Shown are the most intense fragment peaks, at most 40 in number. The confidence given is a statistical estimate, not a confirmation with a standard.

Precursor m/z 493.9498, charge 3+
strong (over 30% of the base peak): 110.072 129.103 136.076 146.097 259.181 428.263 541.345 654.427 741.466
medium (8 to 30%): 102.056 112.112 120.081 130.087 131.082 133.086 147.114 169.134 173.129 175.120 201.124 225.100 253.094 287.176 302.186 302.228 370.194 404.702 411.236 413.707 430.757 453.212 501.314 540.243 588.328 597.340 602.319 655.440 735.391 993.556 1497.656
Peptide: [Delta:H(2)C(2)]-IFTVDHSLLPVGR - favoured
Observed mass: 1478.828 Da
Peaks accounted for:
y1 175.120
y4 428.263
y5 541.345
y6 654.427
y7 741.466
y9 993.556
y11^2 597.340
b2 287.176
b5 602.319
b6^2 370.194
b7^2 413.707
y4-NH3 411.236
y8-H2O^2 430.757
y11-H2O^2 588.328
b7-H2O^2 404.702
a1 112.112
a2 259.181
internal TV-CO 173.129
internal TV 201.124
internal HS 225.100
internal DH 253.094
internal TVDH 453.212
H immonium 110.072
F immonium 120.081

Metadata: Taxonomy: Ursus arctos arctos. Experimental condition: material: blood plasma (EDTA); extract: 50K MWCO filter permeate. The enzyme used for digestion was trypsin. Mass spectrometer Q Exactive HF, fragmentation HCD.